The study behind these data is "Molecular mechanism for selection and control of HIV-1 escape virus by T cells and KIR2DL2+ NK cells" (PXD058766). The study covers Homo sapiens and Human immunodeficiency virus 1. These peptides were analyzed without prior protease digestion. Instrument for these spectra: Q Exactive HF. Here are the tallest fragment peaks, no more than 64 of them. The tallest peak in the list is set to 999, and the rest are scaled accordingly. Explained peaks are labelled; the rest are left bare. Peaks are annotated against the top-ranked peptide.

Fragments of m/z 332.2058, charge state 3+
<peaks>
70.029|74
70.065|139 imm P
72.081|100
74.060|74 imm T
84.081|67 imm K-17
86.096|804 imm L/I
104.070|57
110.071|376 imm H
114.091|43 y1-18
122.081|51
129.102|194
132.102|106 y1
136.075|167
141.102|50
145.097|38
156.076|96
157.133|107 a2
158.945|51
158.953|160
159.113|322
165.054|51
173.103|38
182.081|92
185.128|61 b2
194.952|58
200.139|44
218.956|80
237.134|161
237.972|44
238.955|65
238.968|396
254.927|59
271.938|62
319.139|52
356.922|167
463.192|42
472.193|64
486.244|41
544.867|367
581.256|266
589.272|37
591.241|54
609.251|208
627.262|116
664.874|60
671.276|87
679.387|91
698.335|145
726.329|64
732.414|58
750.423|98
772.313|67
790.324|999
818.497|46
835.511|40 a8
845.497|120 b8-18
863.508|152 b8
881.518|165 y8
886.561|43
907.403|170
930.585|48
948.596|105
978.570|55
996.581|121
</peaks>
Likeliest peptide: LAKKPHTSL [tentative, 40%] or IPPSRQALL [speculative, 10%] or another sequence or form [tentative, 50%]
More than one sequence is compatible with the scan.
Precursor neutral mass: 993.596 Da